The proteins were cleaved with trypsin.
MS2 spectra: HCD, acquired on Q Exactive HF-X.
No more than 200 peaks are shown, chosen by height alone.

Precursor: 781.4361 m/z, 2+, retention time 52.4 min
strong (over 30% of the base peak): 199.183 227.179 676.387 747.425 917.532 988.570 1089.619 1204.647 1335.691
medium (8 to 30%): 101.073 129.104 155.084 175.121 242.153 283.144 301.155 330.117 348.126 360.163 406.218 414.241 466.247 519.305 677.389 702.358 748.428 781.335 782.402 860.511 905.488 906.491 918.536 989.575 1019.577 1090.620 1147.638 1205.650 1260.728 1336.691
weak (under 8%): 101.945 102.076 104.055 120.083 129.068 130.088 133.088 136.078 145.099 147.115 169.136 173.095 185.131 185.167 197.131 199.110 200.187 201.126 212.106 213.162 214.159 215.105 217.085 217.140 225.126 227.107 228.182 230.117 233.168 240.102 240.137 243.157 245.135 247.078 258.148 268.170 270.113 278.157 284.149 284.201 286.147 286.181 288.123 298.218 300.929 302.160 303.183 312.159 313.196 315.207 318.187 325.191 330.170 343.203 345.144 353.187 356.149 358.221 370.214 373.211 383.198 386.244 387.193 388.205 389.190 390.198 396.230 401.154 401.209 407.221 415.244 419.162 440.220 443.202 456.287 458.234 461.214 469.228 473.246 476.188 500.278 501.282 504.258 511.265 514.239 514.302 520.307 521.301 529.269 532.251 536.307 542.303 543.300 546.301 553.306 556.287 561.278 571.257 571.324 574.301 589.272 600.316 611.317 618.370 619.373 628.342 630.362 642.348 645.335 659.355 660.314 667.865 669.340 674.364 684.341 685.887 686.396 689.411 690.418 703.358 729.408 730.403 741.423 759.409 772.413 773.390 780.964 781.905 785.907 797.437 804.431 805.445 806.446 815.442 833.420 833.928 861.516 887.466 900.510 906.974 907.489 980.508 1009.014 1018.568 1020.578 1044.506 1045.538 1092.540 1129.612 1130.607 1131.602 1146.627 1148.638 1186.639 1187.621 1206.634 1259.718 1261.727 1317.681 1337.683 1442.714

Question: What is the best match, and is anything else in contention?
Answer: ILMDTAGIAPIYQR 99%

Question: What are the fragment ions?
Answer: 917.53: y8; 747.43: y6; 676.39: y5; 227.18: b2; 199.18: a2; 988.57: y9; 1204.65: y11; 1335.69: y12; 1089.62: y10; 918.54: y8 isotope; 101.07: imm Q; 748.43: y6 isotope; 860.51: y7; 989.58: y9 isotope; 677.39: y5 isotope; 175.12: y1; 348.13: int(MDT); 1205.65: y11 isotope; 1336.69: y12 isotope; 360.16: int(LMD); 242.15: int(AGI); 1090.62: y10 isotope; 702.36: b7; 466.25: y3; 330.12: int(MDT-H2O); 247.08: int(MD); 230.12: int(TAG); 473.25: b4; 217.14: int(LM-CO); 659.36: y5-NH3; 343.20: int(TAGI); 104.06: imm M; 217.09: int(DT); 303.18: y2; 861.52: y7 isotope; 129.07: int(AG); 461.21: int(LMDT); 419.16: int(MDTA); 288.12: int(DTA); 1186.64: y11-H2O; 200.19: a2 isotope; 684.34: b7-H2O; 228.18: b2 isotope; 574.30: b5; 270.11: int(DTA-H2O); 345.14: int(DTAG); 730.40: y6-NH3; 245.14: int(LM); 1317.68: y12-H2O; 212.11: int(TAG-H2O); 645.34: b6; 703.36: b7 isotope; 674.36: a7; 185.13: int(IA); 556.29: b5-H2O; 358.22: b3; 546.30: a5; 243.16: int(AGI) isotope; 815.44: b8; 900.51: y8-NH3; 136.08: imm Y; 1187.62: y11-NH3; 536.31: y10-H2O(2+); 102.08: imm Q isotope; 797.44: b8-H2O
Likely also present: ATQIQLTDAVIQMK, 2+, precursor 780.43. Ions: 147.12: y1; 173.10: b2; 278.16: y2; 301.16: b3; 406.22: y3; 414.24: b4; 519.31: y4; 542.30: b5; 618.37: y5; 689.41: y6; 905.49: y8; 1018.57: y9; 1146.63: y10; 1259.72: y11